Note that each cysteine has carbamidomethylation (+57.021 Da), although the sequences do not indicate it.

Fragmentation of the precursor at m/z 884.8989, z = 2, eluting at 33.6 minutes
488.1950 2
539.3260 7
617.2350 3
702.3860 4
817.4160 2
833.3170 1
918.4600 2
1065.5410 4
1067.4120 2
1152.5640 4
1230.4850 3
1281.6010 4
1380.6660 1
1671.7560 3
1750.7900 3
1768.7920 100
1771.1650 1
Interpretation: PMCVESFTDYPPLGR
Probability correct: 0.99
Elemental formula: C78H117N19O24S2; Theoretical neutral mass: 1767.7960 Da; Precursor mass error: -7.2 ppm; Intensity explained: 97%; Source protein: Elongation factor 1-alpha (PDIGIT_LOCUS6893, A0A9W4XJF6); Precursor neutral mass: 1767.783 Da; Order not fixed by the main ion series: M2-C3, P11-R15
Annotation:
ion	m/z
b4	488.1950
y5	539.3260
b5	617.2350
y6	702.3860
y7	817.4160
b7-H2O	833.3170
y8	918.4600
y9	1065.5410
b9	1067.4120
y10	1152.5640
b10	1230.4850
y11	1281.6010
y12	1380.6660
y14	1671.7560
p	1768.7920

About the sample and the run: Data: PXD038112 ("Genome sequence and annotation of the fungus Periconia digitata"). The sample material stems from Periconia digitata. Experimental condition: strain: Y3 (CNCM I-4278); material: mycelium. Proteolytic enzyme: trypsin. Acquired on timsTOF Pro.